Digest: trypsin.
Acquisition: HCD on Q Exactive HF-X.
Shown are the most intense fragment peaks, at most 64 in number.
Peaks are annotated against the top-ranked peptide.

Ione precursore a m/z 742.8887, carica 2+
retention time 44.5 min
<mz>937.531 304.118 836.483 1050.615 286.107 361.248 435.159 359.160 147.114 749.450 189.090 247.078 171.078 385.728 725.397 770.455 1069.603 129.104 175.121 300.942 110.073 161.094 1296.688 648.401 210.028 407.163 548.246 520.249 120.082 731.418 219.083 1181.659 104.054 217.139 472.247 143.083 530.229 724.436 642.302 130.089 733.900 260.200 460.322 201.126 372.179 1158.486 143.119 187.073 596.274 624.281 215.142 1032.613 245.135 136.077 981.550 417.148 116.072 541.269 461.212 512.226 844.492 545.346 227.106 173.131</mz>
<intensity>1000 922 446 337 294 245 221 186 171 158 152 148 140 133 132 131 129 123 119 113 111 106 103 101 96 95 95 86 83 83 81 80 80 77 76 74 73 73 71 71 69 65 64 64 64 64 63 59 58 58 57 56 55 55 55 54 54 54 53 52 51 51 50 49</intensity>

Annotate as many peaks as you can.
{"147.114": "y1", "260.200": "y2", "361.248": "y3", "460.322": "y4", "648.401": "y6", "749.450": "y7", "836.483": "y8", "937.531": "y9", "1050.615": "y10", "1181.659": "y11", "1296.688": "y12", "189.090": "b2", "304.118": "b3", "435.159": "b4", "548.246": "b5", "129.104": "y1-H2O", "130.089": "y1-NH3", "1032.613": "y10-H2O", "171.078": "b2-H2O", "286.107": "b3-H2O", "417.148": "b4-H2O", "530.229": "b5-H2O", "161.094": "a2", "407.163": "a4", "520.249": "a5", "173.131": "int. TV-CO", "201.126": "int. TV", "215.142": "int. LT", "217.139": "int. ML-CO", "219.083": "int. DM-CO", "245.135": "int. ML", "247.078": "int. DM", "461.212": "int. TDML", "104.054": "Imm-M"}

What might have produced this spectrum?
* STDMLTSTSTVTIK | 0.99

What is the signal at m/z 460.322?
At m/z 460.322: y4, corresponding to the last 4 residues (VTIK), charge 1+.

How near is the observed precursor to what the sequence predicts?
The deviation from the calculated m/z of 742.8793 is +12.7 ppm.